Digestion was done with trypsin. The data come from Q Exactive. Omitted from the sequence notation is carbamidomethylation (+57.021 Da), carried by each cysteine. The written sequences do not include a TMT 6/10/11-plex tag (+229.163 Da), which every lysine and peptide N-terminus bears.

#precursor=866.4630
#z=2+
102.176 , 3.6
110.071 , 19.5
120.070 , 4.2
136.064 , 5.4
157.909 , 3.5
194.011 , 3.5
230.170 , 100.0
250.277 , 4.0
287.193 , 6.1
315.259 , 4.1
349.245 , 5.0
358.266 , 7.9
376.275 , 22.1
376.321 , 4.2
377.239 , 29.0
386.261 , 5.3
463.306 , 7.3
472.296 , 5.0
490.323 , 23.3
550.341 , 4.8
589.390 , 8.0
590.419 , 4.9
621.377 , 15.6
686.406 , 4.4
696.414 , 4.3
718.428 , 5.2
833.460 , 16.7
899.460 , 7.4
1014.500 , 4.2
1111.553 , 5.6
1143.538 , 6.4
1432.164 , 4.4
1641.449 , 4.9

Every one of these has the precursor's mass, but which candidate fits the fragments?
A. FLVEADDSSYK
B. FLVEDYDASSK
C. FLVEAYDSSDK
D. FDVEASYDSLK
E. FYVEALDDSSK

Answer B: FLVEDYDASSK.

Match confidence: 99%
Identified fragments:
- 376.28: y1 +K
- 463.31: y2 +S
- 550.34: y3 +S
- 621.38: y4 +A
- 899.46: y6 +YD
- 1014.50: y7 +D
- 1143.54: y8 +E
- 377.24: b1 +F
- 490.32: b2 +L
- 589.39: b3 +V
- 718.43: b4 +E
- 833.46: b5 +D
- 1111.55: b7 +YD
- 358.27: y1-H2O
- 349.25: a1
- 230.17: whole tag